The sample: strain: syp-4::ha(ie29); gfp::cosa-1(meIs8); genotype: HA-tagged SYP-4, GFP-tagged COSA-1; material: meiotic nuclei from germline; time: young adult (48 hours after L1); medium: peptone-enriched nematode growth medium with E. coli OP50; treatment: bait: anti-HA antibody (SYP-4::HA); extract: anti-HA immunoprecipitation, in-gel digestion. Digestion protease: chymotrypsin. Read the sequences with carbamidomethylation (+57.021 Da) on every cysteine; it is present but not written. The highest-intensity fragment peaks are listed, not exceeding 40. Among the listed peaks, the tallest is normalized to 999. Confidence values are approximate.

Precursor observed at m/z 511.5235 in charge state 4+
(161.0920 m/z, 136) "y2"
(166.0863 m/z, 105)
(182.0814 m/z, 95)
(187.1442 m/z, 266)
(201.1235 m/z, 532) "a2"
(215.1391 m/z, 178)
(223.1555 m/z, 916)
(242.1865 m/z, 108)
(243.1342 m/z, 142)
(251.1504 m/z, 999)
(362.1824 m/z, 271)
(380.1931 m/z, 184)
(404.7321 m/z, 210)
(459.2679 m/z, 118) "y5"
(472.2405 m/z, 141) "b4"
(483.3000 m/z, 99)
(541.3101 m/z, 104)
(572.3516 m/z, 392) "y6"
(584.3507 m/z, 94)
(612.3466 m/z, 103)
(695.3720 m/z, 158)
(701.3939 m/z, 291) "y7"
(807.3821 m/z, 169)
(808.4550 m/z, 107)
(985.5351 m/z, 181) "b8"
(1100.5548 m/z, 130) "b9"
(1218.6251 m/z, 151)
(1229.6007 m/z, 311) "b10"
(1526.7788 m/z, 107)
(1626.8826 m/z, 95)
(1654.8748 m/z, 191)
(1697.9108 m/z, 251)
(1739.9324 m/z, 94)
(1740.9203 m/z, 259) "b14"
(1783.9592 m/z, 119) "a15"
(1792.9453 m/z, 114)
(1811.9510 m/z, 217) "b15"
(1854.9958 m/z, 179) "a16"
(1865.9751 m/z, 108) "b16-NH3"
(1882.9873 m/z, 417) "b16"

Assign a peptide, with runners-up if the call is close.
1. DLKDKKQEDELEIRAAAA (near certain, 99%)